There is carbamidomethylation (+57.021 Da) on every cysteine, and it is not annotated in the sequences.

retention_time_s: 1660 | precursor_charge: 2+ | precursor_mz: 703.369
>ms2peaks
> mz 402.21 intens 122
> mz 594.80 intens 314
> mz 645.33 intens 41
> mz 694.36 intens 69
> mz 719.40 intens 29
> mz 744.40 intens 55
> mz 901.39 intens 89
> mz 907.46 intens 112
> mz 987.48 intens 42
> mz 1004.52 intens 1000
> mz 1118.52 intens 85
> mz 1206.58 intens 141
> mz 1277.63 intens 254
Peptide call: KAW(ox)PYVQNDLR
Confidence in the match: good
Modified residues: oxidation on W3 | Molecular formula: C64H96N18O18 | Cleavages seen: 7 of 10 | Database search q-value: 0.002 | Observed mass: 1404.723 Da | Order not fixed by the main ion series: Q7-D9, L10-R11
Fragment ions:
b_3 402.21
y_9-H2O++ 594.80
y_5 645.33
parent-H2O++ 694.36
y_6 744.40
y_7 907.46
y_8-NH3 987.48
y_8 1004.52
b_9 1118.52
y_9 1206.58
y_10 1277.63

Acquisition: organism=Arabidopsis thaliana. Sample conditions: strain: Col-0; time: 2.5 weeks growth; medium: soil, 16 hour photoperiod. Digestion: trypsin. Analysis was carried out on Q Exactive.